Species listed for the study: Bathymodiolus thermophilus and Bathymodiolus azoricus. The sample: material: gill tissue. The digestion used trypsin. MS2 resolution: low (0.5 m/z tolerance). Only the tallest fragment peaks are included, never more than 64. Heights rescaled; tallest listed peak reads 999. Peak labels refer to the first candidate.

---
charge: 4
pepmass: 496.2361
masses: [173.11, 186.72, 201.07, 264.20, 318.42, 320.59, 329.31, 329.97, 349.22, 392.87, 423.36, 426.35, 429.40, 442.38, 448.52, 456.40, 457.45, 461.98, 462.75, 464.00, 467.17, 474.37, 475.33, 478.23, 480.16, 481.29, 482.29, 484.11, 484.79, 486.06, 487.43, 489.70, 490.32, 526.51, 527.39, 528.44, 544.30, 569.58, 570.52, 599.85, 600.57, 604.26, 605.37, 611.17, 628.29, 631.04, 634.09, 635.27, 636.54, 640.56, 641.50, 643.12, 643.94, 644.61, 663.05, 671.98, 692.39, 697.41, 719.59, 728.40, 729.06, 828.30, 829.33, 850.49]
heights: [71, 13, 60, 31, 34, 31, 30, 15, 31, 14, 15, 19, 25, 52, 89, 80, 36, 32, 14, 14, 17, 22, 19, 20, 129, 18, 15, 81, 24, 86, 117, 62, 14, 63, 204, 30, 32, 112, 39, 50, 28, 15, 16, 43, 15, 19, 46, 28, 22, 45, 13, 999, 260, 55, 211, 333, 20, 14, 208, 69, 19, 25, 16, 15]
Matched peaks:
y8 2+ 526.51
y9 2+ +F 599.85
y10 2+ +S 643.12
y11 2+ +G 671.98
y11 3+ 448.52
y12 2+ +I 728.40
y12 3+ 486.06
b4 456.40
b5 +A 527.39
b6 +I 640.56
y11-H2O 2+ 663.05
y12-H2O 2+ 719.59
y12-H2O 3+ 480.16
b5 isotope 528.44
b6 isotope 641.50
Sequence: RADIAIGSFENHSDYMR
ID confidence: 99%
Theoretical neutral mass: 1980.9112 Da | Precursor mass error: +2.1 ppm | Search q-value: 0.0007 | Observed mass: 1980.915 Da | Residues whose order the peaks leave open: R1-I4, E10-R17